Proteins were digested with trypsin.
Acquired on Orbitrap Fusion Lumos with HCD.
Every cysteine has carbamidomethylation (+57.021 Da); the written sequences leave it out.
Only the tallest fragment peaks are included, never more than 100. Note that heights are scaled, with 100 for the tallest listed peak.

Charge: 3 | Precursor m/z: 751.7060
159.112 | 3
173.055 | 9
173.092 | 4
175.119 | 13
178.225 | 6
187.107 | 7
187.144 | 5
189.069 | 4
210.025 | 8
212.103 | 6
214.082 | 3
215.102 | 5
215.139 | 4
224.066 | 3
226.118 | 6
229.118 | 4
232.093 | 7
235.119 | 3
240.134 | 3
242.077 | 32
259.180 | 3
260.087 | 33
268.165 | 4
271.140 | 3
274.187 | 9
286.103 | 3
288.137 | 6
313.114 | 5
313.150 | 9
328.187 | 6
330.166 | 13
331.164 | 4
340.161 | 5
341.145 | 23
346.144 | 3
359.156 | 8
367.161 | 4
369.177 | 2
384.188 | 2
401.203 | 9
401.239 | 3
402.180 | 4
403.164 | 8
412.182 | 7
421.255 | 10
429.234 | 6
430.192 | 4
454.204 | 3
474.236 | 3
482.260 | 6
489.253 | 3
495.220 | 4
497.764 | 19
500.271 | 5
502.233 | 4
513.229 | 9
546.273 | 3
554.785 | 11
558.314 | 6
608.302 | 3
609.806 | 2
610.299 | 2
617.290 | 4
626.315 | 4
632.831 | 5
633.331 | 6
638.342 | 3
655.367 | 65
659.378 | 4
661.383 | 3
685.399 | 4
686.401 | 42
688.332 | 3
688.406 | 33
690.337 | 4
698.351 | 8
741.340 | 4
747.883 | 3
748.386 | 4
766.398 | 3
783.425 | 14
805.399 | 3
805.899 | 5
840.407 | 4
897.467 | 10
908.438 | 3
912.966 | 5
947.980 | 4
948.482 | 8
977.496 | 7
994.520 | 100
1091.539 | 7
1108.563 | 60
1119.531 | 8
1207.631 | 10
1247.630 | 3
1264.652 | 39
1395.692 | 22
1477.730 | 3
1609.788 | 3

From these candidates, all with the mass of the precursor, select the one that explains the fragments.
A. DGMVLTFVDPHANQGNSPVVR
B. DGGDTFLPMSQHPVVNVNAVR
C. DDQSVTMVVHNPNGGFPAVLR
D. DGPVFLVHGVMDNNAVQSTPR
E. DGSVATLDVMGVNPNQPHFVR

E

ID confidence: firm
Assignments:
y8: 994.520
y5: 655.367
y9: 1108.563
y11: 1264.652
b3: 260.087
b3-H2O: 242.077
b4-H2O: 341.145
y12: 1395.692
y8++: 497.764
y6: 783.425
internal TLD: 330.166
y1: 175.119
y9++: 554.785
y10: 1207.631
y3: 421.255
y7: 897.467
b2: 173.055
y2: 274.187
internal ATLD: 401.203
b6-H2O: 513.229
internal DVMG: 403.164
y17++ isotope: 948.482
y12++: 698.351
b4: 359.156
a3: 232.093
y8-NH3: 977.496
y9-NH3: 1091.539
b5-H2O: 412.182
internal SV: 187.107
internal VMG: 288.137
internal NP: 212.103
internal QP: 226.118
y5++: 328.187
internal TLDV: 429.234
y4: 558.314
y11++ isotope: 633.331
y11++: 632.831
y14++ isotope: 805.899
internal DV: 215.102
internal TL-CO: 187.144
internal PNQ: 340.161
internal TL: 215.139
b5: 430.192
b9-H2O: 840.407
b7-H2O: 626.315
b8-H2O: 741.340
internal AT: 173.092
internal LD: 229.118
y13++ isotope: 748.386
internal MG: 189.069
y17++: 947.980
internal MGVN: 402.180
internal SV-CO: 159.112
y14++: 805.399
y9-NH3++: 546.273
internal GVN: 271.140
internal DVM: 346.144
y14: 1609.788
y11-NH3: 1247.630
y13++: 747.883
internal NPNQ: 454.204
y8-NH3++: 489.253
y6-NH3: 766.398
y13-NH3: 1477.730
internal PH: 235.119
y5-NH3: 638.342